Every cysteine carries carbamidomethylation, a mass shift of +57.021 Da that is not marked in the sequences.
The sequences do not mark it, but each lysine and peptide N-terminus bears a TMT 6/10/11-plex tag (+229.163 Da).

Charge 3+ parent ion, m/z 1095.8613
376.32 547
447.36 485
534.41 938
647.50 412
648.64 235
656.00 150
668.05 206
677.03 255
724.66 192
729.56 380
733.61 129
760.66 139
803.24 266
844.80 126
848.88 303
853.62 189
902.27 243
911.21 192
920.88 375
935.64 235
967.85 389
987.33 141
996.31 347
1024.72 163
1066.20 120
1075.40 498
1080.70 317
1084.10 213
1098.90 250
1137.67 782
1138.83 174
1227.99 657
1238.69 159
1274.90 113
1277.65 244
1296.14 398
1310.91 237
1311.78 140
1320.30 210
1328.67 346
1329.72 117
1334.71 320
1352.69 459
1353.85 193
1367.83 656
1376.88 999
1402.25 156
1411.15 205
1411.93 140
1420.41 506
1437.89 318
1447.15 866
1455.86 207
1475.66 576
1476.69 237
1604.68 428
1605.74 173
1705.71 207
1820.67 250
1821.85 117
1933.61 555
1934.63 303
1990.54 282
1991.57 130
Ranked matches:
- LQDDFSYETFETDLGGTGCCLLSAK 99%
Chemical formula: C137[13C]8H223N31[15N]2O49S2
Monoisotopic mass: 3284.5623 Da
Precursor error: -0.1 ppm
Explained intensity: 66%
From protein: Mevalonate kinase (ERG12, P07277)
Measured neutral mass: 3284.562 Da
Ions assigned:
376.32 547 y1
447.36 485 y2
534.41 938 y3
647.50 412 y4
648.64 235 none
656.00 150 none
668.05 206 none
677.03 255 y11++
724.66 192 y12-H2O++
729.56 380 none
733.61 129 y12++
760.66 139 y5
803.24 266 none
844.80 126 none
848.88 303 none
853.62 189 b12++
902.27 243 none
911.21 192 b13++
920.88 375 y6
935.64 235 b6
967.85 389 b14++
987.33 141 b15-H2O++
996.31 347 b15++
1024.72 163 b16++
1066.20 120 b17-H2O++
1075.40 498 b17++
1080.70 317 y7
1084.10 213 none
1098.90 250 none
1137.67 782 y8
1138.83 174 y8 13C
1227.99 657 none
1238.69 159 y9
1274.90 113 none
1277.65 244 y10-H2O
1296.14 398 none
1310.91 237 none
1311.78 140 none
1320.30 210 b21++
1328.67 346 b9
1329.72 117 b9 13C
1334.71 320 none
1352.69 459 y11
1353.85 193 y11 13C
1367.83 656 b22-H2O++
1376.88 999 b22++
1402.25 156 none
1411.15 205 b23-H2O++
1411.93 140 none
1420.41 506 b23++
1437.89 318 none
1447.15 866 none
1455.86 207 b24++
1475.66 576 b10
1476.69 237 b10 13C
1604.68 428 b11
1605.74 173 b11 13C
1705.71 207 b12
1820.67 250 b13
1821.85 117 b13 13C
1933.61 555 none
1934.63 303 none
1990.54 282 none
1991.57 130 none

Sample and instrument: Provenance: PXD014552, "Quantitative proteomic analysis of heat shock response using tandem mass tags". The biological material was derived from Saccharomyces cerevisiae. Sample details: run type: fraction series; method: TMT 2-plex, multinotch SPS-MS3, Orbitrap Fusion; fraction: super-fraction 2. Low-resolution MS/MS; allow 0.5 m/z on fragment masses.